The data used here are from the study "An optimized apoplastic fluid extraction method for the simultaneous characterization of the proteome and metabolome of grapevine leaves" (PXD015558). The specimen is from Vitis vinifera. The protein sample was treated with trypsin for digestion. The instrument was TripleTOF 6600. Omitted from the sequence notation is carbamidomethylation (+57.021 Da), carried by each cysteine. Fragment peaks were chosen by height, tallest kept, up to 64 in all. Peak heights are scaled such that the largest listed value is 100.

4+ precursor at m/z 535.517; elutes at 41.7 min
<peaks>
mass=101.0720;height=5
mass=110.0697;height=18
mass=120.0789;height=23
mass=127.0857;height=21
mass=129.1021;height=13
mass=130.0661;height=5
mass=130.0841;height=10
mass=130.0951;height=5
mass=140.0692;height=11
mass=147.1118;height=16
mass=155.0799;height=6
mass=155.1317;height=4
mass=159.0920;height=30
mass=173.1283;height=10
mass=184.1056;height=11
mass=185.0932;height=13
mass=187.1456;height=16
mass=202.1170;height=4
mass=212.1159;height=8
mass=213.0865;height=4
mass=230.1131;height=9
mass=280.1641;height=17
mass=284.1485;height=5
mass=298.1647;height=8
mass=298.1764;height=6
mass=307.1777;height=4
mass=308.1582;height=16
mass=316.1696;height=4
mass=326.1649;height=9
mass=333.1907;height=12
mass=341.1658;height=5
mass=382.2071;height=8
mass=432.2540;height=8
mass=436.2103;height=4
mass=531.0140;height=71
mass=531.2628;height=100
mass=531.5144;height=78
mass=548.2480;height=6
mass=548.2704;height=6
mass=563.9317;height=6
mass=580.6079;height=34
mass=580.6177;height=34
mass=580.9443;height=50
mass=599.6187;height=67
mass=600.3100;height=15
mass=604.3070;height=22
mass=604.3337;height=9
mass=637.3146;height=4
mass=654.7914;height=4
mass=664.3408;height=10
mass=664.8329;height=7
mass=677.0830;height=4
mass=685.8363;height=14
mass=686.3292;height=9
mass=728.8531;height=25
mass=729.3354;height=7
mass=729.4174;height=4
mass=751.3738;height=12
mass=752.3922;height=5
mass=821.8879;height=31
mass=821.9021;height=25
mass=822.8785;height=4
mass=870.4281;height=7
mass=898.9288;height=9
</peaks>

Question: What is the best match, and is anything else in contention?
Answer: QTIGPWEERPGHFGDVWK
Estimated confidence: 0.99

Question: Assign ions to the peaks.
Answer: a1 (101.0720), H immonium (110.0697), F immonium (120.0789), GP-CO internal (127.0857), y1-H2O (129.1021), y1-NH3 (130.0841), y1 (147.1118), GP internal (155.0799), W immonium (159.0920), a2 (202.1170), b2-NH3 (213.0865), b2 (230.1131), y2-NH3 (316.1696), b3-NH3 (326.1649), y2 (333.1907), GPW internal (341.1658), b4-H2O (382.2071), y3 (432.2540), y7-NH3++ (436.2103), precursor-H2O++++ (531.0140), precursor-NH3++++ (531.2628), precursor-NH3++++ isotope (531.5144), y13+++ (548.2704), y14+++ (580.6177), y14+++ isotope (580.9443), y15+++ (599.6187), y5 (604.3070), y16+++ (637.3146), y11++ (664.3408), y11++ isotope (664.8329), b12-H2O++ (685.8363), b12-NH3++ (686.3292), y12++ (728.8531), y6 (751.3738), y13++ (821.8879), y14++ (870.4281), y15++ (898.9288)

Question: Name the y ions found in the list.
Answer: y1, y2, y3, y5, y6, y11, y12, y13, y14, y15 and y16.